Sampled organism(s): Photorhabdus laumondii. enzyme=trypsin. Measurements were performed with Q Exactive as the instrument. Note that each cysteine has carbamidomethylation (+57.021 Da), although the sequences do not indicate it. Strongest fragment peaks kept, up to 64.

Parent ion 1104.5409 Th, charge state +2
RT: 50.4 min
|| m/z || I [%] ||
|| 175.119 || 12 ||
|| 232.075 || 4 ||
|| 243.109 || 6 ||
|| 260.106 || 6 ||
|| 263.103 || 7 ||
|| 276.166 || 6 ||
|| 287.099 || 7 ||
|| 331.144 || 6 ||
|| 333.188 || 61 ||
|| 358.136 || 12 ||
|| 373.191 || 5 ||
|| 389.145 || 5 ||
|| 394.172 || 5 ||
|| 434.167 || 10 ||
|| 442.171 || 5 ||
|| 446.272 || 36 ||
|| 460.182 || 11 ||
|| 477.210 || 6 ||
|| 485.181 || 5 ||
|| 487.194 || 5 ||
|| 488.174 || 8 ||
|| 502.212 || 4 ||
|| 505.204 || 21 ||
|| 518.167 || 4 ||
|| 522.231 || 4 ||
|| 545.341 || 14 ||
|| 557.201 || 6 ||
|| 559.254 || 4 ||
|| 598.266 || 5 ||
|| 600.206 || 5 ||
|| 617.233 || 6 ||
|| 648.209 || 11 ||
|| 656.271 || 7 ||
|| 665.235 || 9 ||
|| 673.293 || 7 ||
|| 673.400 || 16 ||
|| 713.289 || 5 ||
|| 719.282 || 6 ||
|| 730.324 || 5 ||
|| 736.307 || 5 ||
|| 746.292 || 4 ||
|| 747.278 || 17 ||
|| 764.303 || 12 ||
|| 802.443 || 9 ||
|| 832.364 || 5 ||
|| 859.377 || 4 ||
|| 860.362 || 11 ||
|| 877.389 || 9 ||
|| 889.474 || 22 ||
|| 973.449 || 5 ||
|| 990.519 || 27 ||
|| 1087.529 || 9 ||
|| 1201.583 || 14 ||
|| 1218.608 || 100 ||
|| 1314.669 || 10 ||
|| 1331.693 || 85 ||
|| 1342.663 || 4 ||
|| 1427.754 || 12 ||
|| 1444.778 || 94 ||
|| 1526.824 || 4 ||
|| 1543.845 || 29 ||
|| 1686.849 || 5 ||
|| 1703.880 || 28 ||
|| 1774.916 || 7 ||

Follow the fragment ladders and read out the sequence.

For the precursor at m/z 1104.5409 in charge state 2+, the neutral mass is 2207.067 Da.

y ions: C-terminus first, starting mass water plus a proton (19.018):
y1 175.119: +156.101 = R
y2 276.166: +101.047 = T
y3 333.188: +57.022 = G
y4 446.272: +113.084 = L/I
y5 545.341: +99.069 = V
y6 673.400: +128.059 = Q
y7 802.443: +129.043 = E
y8 889.474: +87.031 = S
y9 990.519: +101.045 = T
y11 1218.608: +228.089 = a gap that could be M + P, or N + N
y12 1331.693: +113.085 = L/I
y13 1444.778: +113.085 = L/I
y14 1543.845: +99.067 = V
y15 1703.880: +160.035 = C(+57.02)
y16 1774.916: +71.036 = A
Spacing between the final y ion and MH+: 433.16 = a stretch that the mass alone does not identify

Stepping through the b ions from the N-terminus, beginning from a proton (1.007):
b2 263.103: +262.096 = a gap that could be D + F, or M + M
b4 434.167: +171.064 = a gap that could be G + N
b5 505.204: +71.037 = A
b6 665.235: +160.031 = C(+57.02)
b7 764.303: +99.068 = V
b8 877.389: +113.086 = L/I

These singly charged ions give only part of the sequence: [262.096 Da][171.064 Da]ACVLL[228.089 Da]TSEQVLGTR. Any L could be I.

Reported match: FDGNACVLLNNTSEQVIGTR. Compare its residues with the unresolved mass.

262.096: FD, 262.095 by calculation
171.064: GN, 171.064 by calculation
228.089: NN, 228.086 by calculation
The whole peptide comes to 2207.064 Da, against 2207.067 measured.

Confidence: very high, 99%
Peak annotations: [(175.119, "y1"), (232.075, "AC internal"), (243.109, "GNA internal"), (260.106, "CV internal"), (263.103, "b2"), (276.166, "y2"), (287.099, "DGN internal"), (331.144, "ACV internal"), (333.188, "y3"), (358.136, "DGNA internal"), (373.191, "CVL internal"), (434.167, "b4"), (446.272, "y4"), (477.210, "a5"), (487.194, "b5-H2O"), (488.174, "b5-NH3"), (505.204, "b5"), (545.341, "y5"), (648.209, "b6-NH3"), (665.235, "b6"), (673.400, "y6"), (736.307, "a7"), (746.292, "b7-H2O"), (747.278, "b7-NH3"), (764.303, "b7"), (802.443, "y7"), (859.377, "b8-H2O"), (860.362, "b8-NH3"), (877.389, "b8"), (889.474, "y8"), (973.449, "b9-NH3"), (990.519, "y9"), (1201.583, "y11-NH3"), (1218.608, "y11"), (1314.669, "y12-NH3"), (1331.693, "y12"), (1427.754, "y13-NH3"), (1444.778, "y13"), (1526.824, "y14-NH3"), (1543.845, "y14"), (1686.849, "y15-NH3"), (1703.880, "y15"), (1774.916, "y16")]